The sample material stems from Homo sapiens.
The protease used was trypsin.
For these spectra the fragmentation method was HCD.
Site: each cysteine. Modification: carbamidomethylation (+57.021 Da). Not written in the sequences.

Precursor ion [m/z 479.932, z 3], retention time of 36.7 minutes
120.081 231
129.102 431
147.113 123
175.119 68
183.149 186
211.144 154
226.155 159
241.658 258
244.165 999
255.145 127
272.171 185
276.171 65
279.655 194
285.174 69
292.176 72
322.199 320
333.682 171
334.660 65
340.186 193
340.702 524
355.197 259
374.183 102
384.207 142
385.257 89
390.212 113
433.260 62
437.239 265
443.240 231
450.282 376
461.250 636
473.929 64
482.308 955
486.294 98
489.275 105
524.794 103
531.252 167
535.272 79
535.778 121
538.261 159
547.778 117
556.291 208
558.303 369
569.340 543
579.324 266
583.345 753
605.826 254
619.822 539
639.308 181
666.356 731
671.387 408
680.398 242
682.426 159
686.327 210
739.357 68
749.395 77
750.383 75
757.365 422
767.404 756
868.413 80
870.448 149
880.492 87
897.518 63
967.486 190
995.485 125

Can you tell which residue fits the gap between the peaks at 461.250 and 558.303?
The gap equals 97.053 and corresponds to proline (P), which has a residue mass of 97.053.

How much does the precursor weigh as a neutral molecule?
Subtract 1.00728 from the m/z and multiply the result by 3: 1436.774 Da.

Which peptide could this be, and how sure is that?
GGFKAPITSEFRK (prob. 0.99)

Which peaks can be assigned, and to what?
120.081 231 imm(F)
129.102 431 y1-H2O
147.113 123 y1
175.119 68 ?
183.149 186 ?
211.144 154 ?
226.155 159 ?
241.658 258 ?
244.165 999 ?
255.145 127 ?
272.171 185 ?
276.171 65 ?
279.655 194 b6^2+
285.174 69 ?
292.176 72 ?
322.199 320 ?
333.682 171 y5^2+
334.660 65 ?
340.186 193 ?
340.702 524 ?
355.197 259 ?
374.183 102 ?
384.207 142 y6^2+
385.257 89 ?
390.212 113 b4
433.260 62 y3-NH3
437.239 265 ?
443.240 231 b5-H2O
450.282 376 y3
461.250 636 b5
473.929 64 precursor-H2O^3+
482.308 955 ?
486.294 98 ?
489.275 105 y8^2+
524.794 103 y9^2+
531.252 167 ?
535.272 79 ?
535.778 121 ?
538.261 159 ?
547.778 117 ?
556.291 208 ?
558.303 369 b6
569.340 543 ?
579.324 266 y4
583.345 753 ?
605.826 254 ?
619.822 539 ?
639.308 181 ?
666.356 731 y5
671.387 408 b7
680.398 242 ?
682.426 159 ?
686.327 210 ?
739.357 68 ?
749.395 77 y6-H2O
750.383 75 y6-NH3
757.365 422 ?
767.404 756 y6
868.413 80 ?
870.448 149 ?
880.492 87 y7
897.518 63 ?
967.486 190 ?
995.485 125 ?

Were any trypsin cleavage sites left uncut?
The enzyme failed to cut after K4 and R12, giving a count of 2.